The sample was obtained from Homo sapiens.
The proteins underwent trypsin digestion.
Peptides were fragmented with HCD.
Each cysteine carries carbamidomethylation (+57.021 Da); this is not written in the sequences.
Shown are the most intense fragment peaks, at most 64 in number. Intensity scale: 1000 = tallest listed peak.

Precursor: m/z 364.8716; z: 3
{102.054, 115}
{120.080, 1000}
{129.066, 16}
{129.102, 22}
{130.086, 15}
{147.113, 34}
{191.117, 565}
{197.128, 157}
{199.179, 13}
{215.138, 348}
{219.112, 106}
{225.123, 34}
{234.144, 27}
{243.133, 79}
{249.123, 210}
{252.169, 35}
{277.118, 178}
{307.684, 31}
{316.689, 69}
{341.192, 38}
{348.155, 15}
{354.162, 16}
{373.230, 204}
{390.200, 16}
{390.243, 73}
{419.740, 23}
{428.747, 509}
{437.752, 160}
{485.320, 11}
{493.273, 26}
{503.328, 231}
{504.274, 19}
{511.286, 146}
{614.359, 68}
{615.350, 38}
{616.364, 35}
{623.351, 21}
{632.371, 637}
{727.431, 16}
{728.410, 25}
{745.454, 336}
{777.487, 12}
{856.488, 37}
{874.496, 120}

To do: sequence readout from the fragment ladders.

The uncharged mass of the precursor at m/z 364.8716 (3+) is 1091.593 Da.

y ions in order from the C-terminus, measured from water plus a proton (19.018):
y1 147.113: +128.095 = K
y2 234.144: +87.031 = S
y3 390.243: +156.099 = R
y4 503.328: +113.085 = L/I
y5 632.371: +129.043 = E
y6 745.454: +113.083 = L/I
y7 874.496: +129.042 = E
From the last y ion to the intact peptide (MH+): 218.10 = maybe A + F; order not shown

Start at 1.007 (a proton) and follow the b series from the N-terminus:
b2 219.112: +218.105 = maybe A + F; order not shown
b3 348.155: +129.043 = E

These steps get as far as [218.105 Da]ELELRSK, leaving the gaps open. L = Leu or Ile.

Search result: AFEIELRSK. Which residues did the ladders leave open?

The gap of 218.105 is AF, calculated 218.106.
The peptide's calculated mass is 1091.598 Da.

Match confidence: confident, 99%
Peak labels:
120.080 F immonium
632.371 y5
191.117 a2
428.747 y7-H2O^2
215.138 internal EI-CO
745.454 y6
503.328 y4
249.123 internal FE-CO
373.230 y6^2
277.118 internal FE
437.752 y7^2
511.286 y8^2
874.496 y7
102.054 E immonium
219.112 b2
243.133 internal EI
390.243 y3
316.689 y5^2
614.359 y5-H2O
615.350 y5-NH3
341.192 y8^3
856.488 y7-H2O
252.169 y4^2
147.113 y1
225.123 internal EI-H2O
307.684 y5-H2O^2
234.144 y2
129.102 y1-H2O
390.200 internal FEI
130.086 y1-NH3
348.155 b3
485.320 y4-H2O